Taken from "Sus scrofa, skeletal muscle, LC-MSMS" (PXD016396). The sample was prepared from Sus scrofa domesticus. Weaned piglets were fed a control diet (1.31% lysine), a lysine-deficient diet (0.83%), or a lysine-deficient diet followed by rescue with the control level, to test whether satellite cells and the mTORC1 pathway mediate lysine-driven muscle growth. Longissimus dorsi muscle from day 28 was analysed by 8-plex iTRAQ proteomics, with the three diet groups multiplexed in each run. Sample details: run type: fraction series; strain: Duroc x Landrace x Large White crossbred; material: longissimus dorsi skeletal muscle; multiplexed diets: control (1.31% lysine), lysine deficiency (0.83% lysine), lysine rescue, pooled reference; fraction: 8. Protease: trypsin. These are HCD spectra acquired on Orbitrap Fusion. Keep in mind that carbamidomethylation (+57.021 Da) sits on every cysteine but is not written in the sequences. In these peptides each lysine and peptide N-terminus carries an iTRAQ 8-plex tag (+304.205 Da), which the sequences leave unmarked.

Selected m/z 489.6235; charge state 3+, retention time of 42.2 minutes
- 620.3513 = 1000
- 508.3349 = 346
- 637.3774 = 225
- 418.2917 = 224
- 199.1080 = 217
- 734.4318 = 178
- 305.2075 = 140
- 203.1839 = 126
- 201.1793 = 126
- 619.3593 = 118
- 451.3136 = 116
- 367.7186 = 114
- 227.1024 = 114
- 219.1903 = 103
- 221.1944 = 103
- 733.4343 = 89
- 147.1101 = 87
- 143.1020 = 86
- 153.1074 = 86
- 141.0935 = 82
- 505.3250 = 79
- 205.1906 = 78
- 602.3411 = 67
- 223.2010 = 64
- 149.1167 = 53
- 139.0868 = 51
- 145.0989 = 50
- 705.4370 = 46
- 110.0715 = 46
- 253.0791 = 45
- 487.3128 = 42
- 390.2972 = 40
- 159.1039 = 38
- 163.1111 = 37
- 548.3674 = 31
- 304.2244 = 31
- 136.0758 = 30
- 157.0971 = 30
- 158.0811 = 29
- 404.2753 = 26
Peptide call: LSDIPEGK
Reliability: 0.99
Formula: C51[13C]14H111N15[15N]2O20
Theoretical neutral mass: 1465.8602 Da
Bond coverage: 7 of 7
Neutral mass: 1465.849 Da
Residues whose order the peaks leave open: none
Annotation: 199.1080: int(PE-CO); 227.1024: int(PE); 367.7186: y4^2; 390.2972: a1; 418.2917: b1; 451.3136: y1; 487.3128: b2-H2O; 505.3250: b2; 508.3349: y2; 602.3411: b3-H2O; 620.3513: b3; 637.3774: y3; 705.4370: a4; 733.4343: b4; 734.4318: y4